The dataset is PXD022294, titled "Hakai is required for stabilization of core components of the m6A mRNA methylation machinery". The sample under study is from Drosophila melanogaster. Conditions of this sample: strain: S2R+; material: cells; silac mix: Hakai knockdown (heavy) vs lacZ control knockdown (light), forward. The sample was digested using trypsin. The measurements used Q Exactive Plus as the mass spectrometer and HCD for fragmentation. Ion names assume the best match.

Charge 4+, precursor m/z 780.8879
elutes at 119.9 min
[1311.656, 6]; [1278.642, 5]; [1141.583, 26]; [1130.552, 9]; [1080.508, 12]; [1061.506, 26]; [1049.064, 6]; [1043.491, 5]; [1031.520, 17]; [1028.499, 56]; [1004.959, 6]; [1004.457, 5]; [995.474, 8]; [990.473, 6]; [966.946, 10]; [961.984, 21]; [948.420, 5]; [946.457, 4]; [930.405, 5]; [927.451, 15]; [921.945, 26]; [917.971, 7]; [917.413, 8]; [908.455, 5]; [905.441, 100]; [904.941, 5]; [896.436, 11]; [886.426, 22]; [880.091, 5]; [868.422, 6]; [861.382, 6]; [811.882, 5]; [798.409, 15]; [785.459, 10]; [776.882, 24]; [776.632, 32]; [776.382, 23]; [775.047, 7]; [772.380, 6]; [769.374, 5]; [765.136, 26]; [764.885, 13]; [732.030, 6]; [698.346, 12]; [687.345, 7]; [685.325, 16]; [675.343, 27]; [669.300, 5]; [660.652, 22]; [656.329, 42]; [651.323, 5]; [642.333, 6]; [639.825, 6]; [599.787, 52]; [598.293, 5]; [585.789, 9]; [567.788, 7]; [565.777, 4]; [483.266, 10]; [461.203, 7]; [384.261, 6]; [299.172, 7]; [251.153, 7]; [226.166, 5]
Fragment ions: {"226.166": "y2+ +AK(+8)", "483.266": "y4+ +EQ", "598.293": "y5+ +D", "685.325": "y6+ +S", "798.409": "y7+ +L", "927.451": "y8+ +E", "1028.499": "y9+ +T", "1141.583": "y10+ +L", "1278.642": "y11+ +H", "639.825": "y11++", "675.343": "y12++ +A", "905.441": "y16++", "961.984": "y17++ +L", "687.345": "y18+++ +H", "946.457": "y25+++", "995.474": "y26+++ +M(ox)", "948.420": "b8+", "1061.506": "b9+ +L", "599.787": "b10++ +H", "1311.656": "b11+ +L", "656.329": "b11++", "886.426": "b15++", "921.945": "b16++ +A", "990.473": "b17++ +H", "660.652": "b17+++", "698.346": "b18+++ +L", "732.030": "b19+++ +T", "775.047": "b20+++ +E", "880.091": "b23+++ +LSD", "896.436": "y16-H2O++", "930.405": "b8-H2O+", "1043.491": "b9-H2O+", "764.885": "precursor-CH4SO++++", "776.382": "precursor-H2O++++", "776.632": "precursor-NH3++++", "251.153": "int. LH", "461.203": "int. PTFD", "669.300": "int. PTFDAH", "765.136": "precursor-CH4SO++++ isotope", "776.882": "precursor-NH3++++ isotope"}
Best candidate: K(+8)M(ox)DEYVASLHLPTFDAHLTELSDEQAK(+8)
Certainty: 99%
Modified residues: a heavy SILAC label on K1, oxidation on M2 and a heavy SILAC label on K27
Elemental formula: C124[13C]12H210N30[15N]4O47S
Intensity explained: 81%
Cleavages seen: 16 of 26
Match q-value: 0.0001
Source protein: Adenosylhomocysteinase-like 1 (AhcyL1, Q9VZX9)
Residues the ladder does not order: D3-S8, P12-D15, E24-Q25, A26-K27